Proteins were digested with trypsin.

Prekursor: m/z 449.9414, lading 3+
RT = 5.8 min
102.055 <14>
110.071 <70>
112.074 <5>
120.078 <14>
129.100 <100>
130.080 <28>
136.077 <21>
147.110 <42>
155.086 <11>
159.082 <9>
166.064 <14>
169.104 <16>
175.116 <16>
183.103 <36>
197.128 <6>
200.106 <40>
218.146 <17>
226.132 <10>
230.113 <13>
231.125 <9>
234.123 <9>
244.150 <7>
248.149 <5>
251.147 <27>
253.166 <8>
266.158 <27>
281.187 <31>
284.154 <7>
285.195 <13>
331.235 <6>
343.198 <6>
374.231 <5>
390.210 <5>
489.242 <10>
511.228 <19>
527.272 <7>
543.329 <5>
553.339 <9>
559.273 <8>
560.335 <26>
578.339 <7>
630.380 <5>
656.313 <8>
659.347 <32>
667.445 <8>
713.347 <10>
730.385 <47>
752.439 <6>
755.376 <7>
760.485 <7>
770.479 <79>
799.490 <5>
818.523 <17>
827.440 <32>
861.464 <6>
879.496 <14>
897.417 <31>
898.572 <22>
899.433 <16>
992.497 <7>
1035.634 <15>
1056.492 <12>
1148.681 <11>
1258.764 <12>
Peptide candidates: {"AQIHKPITQIAK": 0.99}
PTMs: none
Chemical formula: C61H106N18O16
Error: -0.8 ppm
Intensity explained: 32%
Cleavages seen: 8 of 11
Residues whose order the peaks leave open: A1-Q2, P6-I7, T8-Q9
Ion assignments: {"y7": 770.479, "H immonium": 110.071, "y1": 147.110, "b2": 200.106, "y5": 560.335, "y8": 898.572, "y2": 218.146, "y9": 1035.634, "a3": 285.195, "y11-H2O": 1258.764, "int. PITQI": 553.339, "b5": 578.339, "y3": 331.235, "int. ITQ": 343.198, "y11-NH3²⁺": 630.380}